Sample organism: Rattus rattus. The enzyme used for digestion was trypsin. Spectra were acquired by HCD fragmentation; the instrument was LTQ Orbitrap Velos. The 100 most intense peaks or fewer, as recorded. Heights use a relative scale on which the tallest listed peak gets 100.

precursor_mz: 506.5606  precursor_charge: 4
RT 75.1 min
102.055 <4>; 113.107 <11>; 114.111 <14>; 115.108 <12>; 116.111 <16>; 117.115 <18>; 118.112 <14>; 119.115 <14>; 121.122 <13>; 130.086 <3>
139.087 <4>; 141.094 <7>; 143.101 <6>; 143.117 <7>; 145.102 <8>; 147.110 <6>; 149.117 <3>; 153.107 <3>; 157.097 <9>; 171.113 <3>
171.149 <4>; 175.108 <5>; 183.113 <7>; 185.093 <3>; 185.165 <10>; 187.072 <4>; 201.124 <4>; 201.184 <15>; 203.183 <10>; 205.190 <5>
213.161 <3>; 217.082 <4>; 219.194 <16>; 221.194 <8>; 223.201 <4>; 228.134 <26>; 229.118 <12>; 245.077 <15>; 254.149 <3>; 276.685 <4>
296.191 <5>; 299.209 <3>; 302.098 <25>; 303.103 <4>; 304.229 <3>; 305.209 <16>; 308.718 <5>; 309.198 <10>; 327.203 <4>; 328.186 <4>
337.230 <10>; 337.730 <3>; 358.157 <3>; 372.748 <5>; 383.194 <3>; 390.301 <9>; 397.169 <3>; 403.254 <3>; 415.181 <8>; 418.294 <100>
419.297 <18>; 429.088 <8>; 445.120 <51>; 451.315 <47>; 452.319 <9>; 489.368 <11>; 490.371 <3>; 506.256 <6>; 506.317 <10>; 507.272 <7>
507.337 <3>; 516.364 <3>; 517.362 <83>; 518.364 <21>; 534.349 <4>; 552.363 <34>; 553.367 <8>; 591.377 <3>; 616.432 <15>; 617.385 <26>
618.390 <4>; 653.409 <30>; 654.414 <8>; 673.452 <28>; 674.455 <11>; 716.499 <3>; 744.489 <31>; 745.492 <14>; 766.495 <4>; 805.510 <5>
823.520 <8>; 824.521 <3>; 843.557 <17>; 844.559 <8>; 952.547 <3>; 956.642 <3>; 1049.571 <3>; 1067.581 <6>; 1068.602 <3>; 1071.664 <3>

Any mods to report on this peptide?
Yes, list an iTRAQ 8-plex tag on the N-terminus and an iTRAQ 8-plex tag on K14.

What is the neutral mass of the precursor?
Result 2022.213 Da; calc: (m/z − 1.00728) × 4.

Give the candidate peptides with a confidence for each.
- [iTRAQ8plex]-LVVGAVIDEGLTTK[iTRAQ8plex] - 99%

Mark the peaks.
- imm E, 102.055
- reporter, 113.107
- reporter, 114.111
- reporter, 115.108
- reporter, 116.111
- reporter, 117.115
- reporter, 118.112
- reporter, 119.115
- reporter, 121.122
- internal AV-CO, 143.117
- internal VG, 157.097
- internal AV, 171.113
- internal VI-CO, 185.165
- internal EG, 187.072
- internal ID-CO, 201.124
- internal VI, 213.161
- internal DE-CO, 217.082
- internal VGA, 228.134
- internal ID, 229.118
- internal DE, 245.077
- y2^2+, 276.685
- internal DEG, 302.098
- internal DEG 13C, 303.103
- intact tag, 305.209
- internal VVGA, 327.203
- internal VID, 328.186
- internal IDE, 358.157
- a1, 390.301
- y5-H2O^2+, 403.254
- internal IDEG, 415.181
- b1, 418.294
- b1 13C, 419.297
- y1, 451.315
- y1 13C, 452.319
- a2, 489.368
- a2 13C, 490.371
- b2, 517.362
- b2 13C, 518.364
- y2-H2O, 534.349
- y2, 552.363
- y2 13C, 553.367
- b3, 616.432
- y3, 653.409
- y3 13C, 654.414
- b4, 673.452
- b4 13C, 674.455
- a5, 716.499
- b5, 744.489
- b5 13C, 745.492
- y4, 766.495
- y5-H2O, 805.510
- y5, 823.520
- y5 13C, 824.521
- b6, 843.557
- b6 13C, 844.559
- y6, 952.547
- b7, 956.642
- y7-H2O, 1049.571
- y7, 1067.581
- b8, 1071.664

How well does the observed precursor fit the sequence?
The computed m/z is 506.5619; the error is therefore -2.6 ppm.

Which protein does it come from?
RCG48016, isoform CRA_c (C1h11orf98, A6HZX0, Rattus norvegicus), residues 35 to 48.

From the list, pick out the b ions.
b1, b2, b3, b4, b5, b6, b7 and b8.

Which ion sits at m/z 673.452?
m/z 673.452 is identified as b4, representing the first 4 residues (LVVG), charge 1+.